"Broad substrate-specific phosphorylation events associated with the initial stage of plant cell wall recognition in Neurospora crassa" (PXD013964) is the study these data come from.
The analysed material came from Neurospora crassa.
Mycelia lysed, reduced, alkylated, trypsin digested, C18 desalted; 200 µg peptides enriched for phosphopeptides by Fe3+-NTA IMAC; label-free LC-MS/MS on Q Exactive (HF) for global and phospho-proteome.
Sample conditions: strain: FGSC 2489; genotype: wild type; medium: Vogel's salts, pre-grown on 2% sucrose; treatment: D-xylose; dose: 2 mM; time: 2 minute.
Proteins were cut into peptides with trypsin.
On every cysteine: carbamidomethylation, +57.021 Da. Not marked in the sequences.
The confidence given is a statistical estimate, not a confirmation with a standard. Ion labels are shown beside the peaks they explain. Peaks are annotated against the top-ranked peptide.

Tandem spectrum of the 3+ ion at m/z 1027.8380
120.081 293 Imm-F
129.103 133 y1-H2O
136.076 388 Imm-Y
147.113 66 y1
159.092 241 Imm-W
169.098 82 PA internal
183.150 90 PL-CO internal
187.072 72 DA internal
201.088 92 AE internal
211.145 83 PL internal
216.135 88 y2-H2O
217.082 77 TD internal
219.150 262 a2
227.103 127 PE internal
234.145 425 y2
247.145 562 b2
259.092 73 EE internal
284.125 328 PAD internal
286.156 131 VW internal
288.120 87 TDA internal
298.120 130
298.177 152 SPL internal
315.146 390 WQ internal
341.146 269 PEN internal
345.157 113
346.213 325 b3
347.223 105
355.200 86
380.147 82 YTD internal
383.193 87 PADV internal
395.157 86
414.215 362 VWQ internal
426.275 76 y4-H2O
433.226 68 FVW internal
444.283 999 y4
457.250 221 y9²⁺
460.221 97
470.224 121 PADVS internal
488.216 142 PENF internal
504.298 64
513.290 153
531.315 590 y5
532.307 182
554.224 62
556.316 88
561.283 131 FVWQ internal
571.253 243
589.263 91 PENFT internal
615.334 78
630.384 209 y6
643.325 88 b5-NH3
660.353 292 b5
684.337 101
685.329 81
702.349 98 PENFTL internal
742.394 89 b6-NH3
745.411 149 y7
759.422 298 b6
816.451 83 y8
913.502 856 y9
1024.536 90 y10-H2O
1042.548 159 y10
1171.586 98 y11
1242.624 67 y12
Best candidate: VFVWQVPENFTLYTDAEEPADVSPLSK (confidence 0.99)
PTMs: none
Molecular formula: C143H209N31O45
Precursor mass error: -3.2 ppm
Share of listed intensity explained: 86%
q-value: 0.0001
Neutral mass: 3080.492 Da